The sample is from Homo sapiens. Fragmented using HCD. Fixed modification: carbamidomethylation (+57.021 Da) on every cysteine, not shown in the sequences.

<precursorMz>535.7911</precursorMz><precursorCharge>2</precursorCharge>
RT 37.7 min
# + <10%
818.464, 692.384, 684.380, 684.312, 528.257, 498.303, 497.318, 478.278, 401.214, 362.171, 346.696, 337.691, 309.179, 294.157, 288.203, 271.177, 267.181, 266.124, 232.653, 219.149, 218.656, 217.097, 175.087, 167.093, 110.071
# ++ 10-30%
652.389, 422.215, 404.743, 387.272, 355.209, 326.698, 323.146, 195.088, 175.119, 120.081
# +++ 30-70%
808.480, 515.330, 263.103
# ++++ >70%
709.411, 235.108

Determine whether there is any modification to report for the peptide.
Negative.

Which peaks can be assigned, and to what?
110.071 [imm. H], 120.081 [imm. F], 167.093 [int GH-CO], 175.119 [y1], 195.088 [int GH], 235.108 [a2], 263.103 [b2], 266.124 [int HQ], 271.177 [y2-NH3], 288.203 [y2], 294.157 [int VGH], 323.146 [int GHQ], 326.698 [y5^2+], 346.696 [y6-NH3^2+], 355.209 [y6^2+], 362.171 [b3], 387.272 [y3], 404.743 [y7^2+], 422.215 [int VGHQ], 478.278 [y8^2+], 497.318 [y4-H2O], 498.303 [y4-NH3], 515.330 [y4], 652.389 [y5], 684.312 [b6], 692.384 [y6-NH3], 709.411 [y6], 808.480 [y7]

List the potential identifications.
DFVGHQVLR
ID confidence: confident, 99%